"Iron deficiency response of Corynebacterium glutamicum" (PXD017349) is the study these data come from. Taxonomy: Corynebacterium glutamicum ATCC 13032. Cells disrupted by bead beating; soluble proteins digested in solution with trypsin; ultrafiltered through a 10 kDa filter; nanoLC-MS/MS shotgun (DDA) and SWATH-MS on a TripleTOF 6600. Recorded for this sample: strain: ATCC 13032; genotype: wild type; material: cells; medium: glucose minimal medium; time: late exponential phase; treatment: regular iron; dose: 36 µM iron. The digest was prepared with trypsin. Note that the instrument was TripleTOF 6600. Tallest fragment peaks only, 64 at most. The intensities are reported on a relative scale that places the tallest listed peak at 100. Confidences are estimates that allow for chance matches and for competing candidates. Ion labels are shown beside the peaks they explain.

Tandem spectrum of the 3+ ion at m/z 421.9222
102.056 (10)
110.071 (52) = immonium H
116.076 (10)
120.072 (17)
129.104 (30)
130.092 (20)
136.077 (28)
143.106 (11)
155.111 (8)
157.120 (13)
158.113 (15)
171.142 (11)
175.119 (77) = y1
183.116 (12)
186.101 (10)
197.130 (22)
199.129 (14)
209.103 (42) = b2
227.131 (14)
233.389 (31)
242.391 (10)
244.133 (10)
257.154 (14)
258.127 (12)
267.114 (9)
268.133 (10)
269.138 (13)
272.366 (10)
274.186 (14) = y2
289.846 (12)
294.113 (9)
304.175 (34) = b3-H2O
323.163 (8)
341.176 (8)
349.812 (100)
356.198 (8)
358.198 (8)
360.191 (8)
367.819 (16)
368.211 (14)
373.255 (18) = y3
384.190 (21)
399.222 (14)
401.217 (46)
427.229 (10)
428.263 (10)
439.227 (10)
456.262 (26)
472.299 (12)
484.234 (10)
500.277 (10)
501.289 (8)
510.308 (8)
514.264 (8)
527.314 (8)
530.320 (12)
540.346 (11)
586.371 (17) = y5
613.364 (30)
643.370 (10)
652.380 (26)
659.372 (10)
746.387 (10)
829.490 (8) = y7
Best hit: HAILDKNVVVR
Probability: 0.99
Calculated monoisotopic mass: 1262.7459 Da
Cleavages seen: 6 of 10
Species: Corynebacterium glutamicum
Observed mass: 1262.745 Da